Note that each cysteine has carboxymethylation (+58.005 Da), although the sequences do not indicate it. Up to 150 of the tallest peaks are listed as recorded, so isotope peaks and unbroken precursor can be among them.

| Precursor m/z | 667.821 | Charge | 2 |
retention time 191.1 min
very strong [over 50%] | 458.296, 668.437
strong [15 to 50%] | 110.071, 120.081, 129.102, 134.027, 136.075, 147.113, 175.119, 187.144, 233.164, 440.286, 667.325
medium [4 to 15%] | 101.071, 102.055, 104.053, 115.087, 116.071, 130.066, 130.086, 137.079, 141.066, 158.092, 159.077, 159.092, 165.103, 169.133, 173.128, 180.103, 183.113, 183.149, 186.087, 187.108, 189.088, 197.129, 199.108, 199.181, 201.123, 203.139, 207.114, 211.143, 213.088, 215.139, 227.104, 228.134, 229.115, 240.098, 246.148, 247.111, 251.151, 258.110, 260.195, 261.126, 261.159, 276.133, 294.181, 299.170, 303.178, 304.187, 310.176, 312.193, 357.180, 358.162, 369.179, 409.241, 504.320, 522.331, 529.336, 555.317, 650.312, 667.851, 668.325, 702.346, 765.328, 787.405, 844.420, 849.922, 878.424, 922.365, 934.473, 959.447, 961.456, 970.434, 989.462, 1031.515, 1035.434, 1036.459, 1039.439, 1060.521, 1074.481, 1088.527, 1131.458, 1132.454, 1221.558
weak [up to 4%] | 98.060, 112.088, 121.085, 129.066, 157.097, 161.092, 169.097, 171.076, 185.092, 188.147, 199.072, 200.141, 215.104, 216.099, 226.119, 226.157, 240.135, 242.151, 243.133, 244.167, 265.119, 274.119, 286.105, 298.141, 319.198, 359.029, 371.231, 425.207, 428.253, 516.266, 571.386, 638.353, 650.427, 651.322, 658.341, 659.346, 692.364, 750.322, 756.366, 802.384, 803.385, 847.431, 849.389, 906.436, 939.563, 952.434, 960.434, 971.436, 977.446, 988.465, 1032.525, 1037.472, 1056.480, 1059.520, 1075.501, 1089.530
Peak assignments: 147.113 [y(1)]; 319.198 [y(3)]; 529.336 [y(5)]; 787.405 [y(7)]; 844.420 [y(8)]; 959.447 [y(9)]; 1074.481 [y(10)]; 1221.558 [y(11)]; 261.159 [b(2)]; 129.102 [y(1)-H2O]; 130.086 [y(1)-NH3]; 200.141 [y(2)-H2O]; 201.123 [y(2)-NH3]; 1056.480 [y(10)-H2O]; 233.164 [a(2)]; 120.081 [F immonium]; 121.085 [F immonium iso1]
Interpretation: IFDDGPCPLTAK
ID confidence: very strong, 99%
PTMs: only the fixed ones
Chemical formula: C59H91N13O20S
Calculated monoisotopic mass: 1333.6224 Da
Intensity explained: 16%
Cleavages seen: 8 of 11
From protein: Choline transporter-like protein (SLC44A2, A0A2R8MW25)
Protein's organism: Callithrix jacchus
Observed mass: 1333.627 Da
Stretches of unproven order: P6-C7, P8-L9, T10-A11

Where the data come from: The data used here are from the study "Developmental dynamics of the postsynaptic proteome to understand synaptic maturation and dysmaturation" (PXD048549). Species in the dataset: Callithrix jacchus and Mus musculus. Conditions of this sample: health: normal; time: adult; extract: postsynaptic density fraction. The enzyme used for digestion was trypsin. Instrument used: Q Exactive HF-X. Fragmentation used: HCD.